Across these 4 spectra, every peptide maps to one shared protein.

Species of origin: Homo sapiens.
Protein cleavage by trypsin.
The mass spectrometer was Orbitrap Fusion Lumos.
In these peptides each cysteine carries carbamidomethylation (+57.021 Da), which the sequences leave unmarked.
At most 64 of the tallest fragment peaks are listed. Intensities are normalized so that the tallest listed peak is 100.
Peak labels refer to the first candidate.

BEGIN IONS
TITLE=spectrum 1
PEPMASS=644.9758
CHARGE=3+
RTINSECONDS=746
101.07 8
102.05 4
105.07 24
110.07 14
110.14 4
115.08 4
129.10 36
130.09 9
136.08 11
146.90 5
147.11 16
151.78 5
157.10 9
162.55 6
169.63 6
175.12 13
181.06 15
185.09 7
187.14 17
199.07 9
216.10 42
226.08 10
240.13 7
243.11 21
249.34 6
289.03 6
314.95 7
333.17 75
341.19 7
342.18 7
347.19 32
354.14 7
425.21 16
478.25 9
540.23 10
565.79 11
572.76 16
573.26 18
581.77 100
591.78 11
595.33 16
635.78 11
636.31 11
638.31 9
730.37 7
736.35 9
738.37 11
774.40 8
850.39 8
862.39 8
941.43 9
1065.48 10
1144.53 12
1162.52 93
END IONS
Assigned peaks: {"147.11": "y1", "341.19": "y3", "478.25": "y4", "850.39": "y7", "1065.48": "y9", "1162.52": "y10", "581.77": "y10++", "638.31": "y11++", "738.37": "y13++", "216.10": "b2", "129.10": "y1-H2O", "130.09": "y1-NH3", "1144.53": "y10-H2O", "572.76": "y10-H2O++", "199.07": "b2-NH3", "540.23": "b5-NH3", "157.10": "int. PS-CO", "185.09": "int. PS", "243.11": "int. QN", "342.18": "int. NQV", "101.07": "imm(Q)", "102.05": "imm(E)", "110.07": "imm(H)", "573.26": "y10-H2O++ iso1"}
Candidates:
  SQNQVTIPSQDQEHGHK, 99%

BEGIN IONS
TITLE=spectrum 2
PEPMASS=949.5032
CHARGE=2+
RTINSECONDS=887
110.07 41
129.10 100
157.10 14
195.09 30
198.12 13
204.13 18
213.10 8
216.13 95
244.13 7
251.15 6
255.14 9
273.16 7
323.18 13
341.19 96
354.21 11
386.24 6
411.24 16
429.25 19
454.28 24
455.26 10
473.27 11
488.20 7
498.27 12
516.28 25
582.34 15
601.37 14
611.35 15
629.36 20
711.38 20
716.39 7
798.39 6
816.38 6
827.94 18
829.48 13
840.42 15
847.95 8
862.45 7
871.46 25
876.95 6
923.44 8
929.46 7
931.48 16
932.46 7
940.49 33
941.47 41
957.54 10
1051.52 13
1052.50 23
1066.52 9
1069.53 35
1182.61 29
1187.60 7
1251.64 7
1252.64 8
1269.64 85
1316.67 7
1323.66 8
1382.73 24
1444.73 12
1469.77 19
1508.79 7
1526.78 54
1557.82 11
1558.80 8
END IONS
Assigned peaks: {"204.13": "y2", "341.19": "y3", "454.28": "y4", "582.34": "y5", "711.38": "y6", "840.42": "y7", "941.47": "y8", "1069.53": "y9", "1182.61": "y10", "1269.64": "y11", "1382.73": "y12", "1469.77": "y13", "1526.78": "y14", "827.94": "y15++", "871.46": "y16++", "157.10": "b2", "244.13": "b3", "429.25": "b5", "516.28": "b6", "629.36": "b7", "716.39": "b8", "829.48": "b9", "957.54": "b10", "1316.67": "b13", "1444.73": "b14", "1557.82": "b15", "847.95": "b16++", "323.18": "y3-H2O", "1051.52": "y9-H2O", "1052.50": "y9-NH3", "1251.64": "y11-H2O", "1508.79": "y14-H2O", "862.45": "y16-H2O++", "354.21": "b4-H2O", "411.24": "b5-H2O", "498.27": "b6-H2O", "611.35": "b7-H2O", "129.10": "a2", "216.13": "a3", "601.37": "a7", "940.49": "precursor-H2O++", "195.09": "int. HG", "251.15": "int. IH", "255.14": "int. SKG-H2O", "273.16": "int. SKG", "386.24": "int. KGSI", "488.20": "int. QTEE", "110.07": "imm(H)", "1252.64": "y11-H2O iso1"}
Candidates:
  GVSKGSISIQTEEQIHGK, 99%

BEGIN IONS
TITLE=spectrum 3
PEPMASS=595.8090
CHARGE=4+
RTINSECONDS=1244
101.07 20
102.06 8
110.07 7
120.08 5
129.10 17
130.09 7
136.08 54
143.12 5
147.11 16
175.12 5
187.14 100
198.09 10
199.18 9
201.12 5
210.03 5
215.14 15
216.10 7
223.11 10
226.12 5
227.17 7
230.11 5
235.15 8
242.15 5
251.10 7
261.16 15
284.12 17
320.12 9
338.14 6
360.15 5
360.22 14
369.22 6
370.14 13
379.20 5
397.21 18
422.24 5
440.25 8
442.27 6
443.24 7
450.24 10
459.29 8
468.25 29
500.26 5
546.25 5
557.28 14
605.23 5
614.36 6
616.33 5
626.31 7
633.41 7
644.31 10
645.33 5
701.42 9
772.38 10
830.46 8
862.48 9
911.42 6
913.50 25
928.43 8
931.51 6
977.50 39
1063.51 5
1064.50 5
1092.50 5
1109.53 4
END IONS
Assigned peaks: {"147.11": "y1", "261.16": "y2", "360.22": "y3", "459.29": "y4", "701.42": "y6", "830.46": "y7", "931.51": "y8", "443.24": "b4", "500.26": "b5", "557.28": "b6", "644.31": "b7", "772.38": "b8", "129.10": "y1-H2O", "130.09": "y1-NH3", "442.27": "y4-NH3", "913.50": "y8-H2O", "928.43": "b10-H2O", "546.25": "b11-H2O++", "320.12": "int. SSY-H2O", "338.14": "int. SSY", "101.07": "imm(Q)", "102.06": "imm(E)", "136.08": "imm(Y)"}
Candidates:
  GRTQGGSQSSYVLQTEELVVNK, 99%

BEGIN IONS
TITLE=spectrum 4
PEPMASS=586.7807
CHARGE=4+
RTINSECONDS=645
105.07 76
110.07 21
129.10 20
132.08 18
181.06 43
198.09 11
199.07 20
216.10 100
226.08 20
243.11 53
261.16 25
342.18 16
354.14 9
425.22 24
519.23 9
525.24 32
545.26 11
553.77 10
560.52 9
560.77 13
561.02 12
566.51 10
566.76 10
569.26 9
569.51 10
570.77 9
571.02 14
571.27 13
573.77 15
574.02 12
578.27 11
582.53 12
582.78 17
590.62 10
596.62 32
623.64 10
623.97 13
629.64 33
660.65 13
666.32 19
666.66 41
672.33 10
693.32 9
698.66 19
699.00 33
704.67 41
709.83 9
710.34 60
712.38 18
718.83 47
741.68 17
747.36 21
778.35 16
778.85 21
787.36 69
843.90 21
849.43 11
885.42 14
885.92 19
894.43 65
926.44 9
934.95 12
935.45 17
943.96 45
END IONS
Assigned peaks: {"261.16": "y2", "712.38": "y6", "849.43": "y7", "425.22": "y7++", "553.77": "y9++", "718.83": "y12++", "787.36": "y13++", "525.24": "y13+++", "843.90": "y14++", "894.43": "y15++", "596.62": "y15+++", "943.96": "y16++", "629.64": "y16+++", "672.33": "y17+++", "710.34": "y18+++", "216.10": "b2", "129.10": "y1-H2O", "545.26": "y9-NH3++", "709.83": "y12-H2O++", "778.35": "y13-H2O++", "778.85": "y13-NH3++", "885.42": "y15-H2O++", "885.92": "y15-NH3++", "934.95": "y16-H2O++", "935.45": "y16-NH3++", "198.09": "b2-H2O", "199.07": "b2-NH3", "582.53": "precursor-NH3++++", "243.11": "int. QN", "342.18": "int. NQV", "110.07": "imm(H)", "582.78": "precursor-NH3++++ iso1"}
Candidates:
  SQNQVTIHSQDQEHGHKENK, 99%

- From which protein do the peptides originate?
  Semenogelin-2 (SEMG2, Q02383).

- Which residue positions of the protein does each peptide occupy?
  GRTQGGSQSSYVLQTEELVVNK (184-205), SQNQVTIHSQDQEHGHKENK (326-345), GVSKGSISIQTEEQIHGK (368-385), SQNQVTIPSQDQEHGHK (446-462).

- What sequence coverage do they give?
  In residues: 77 of 582, or 13%.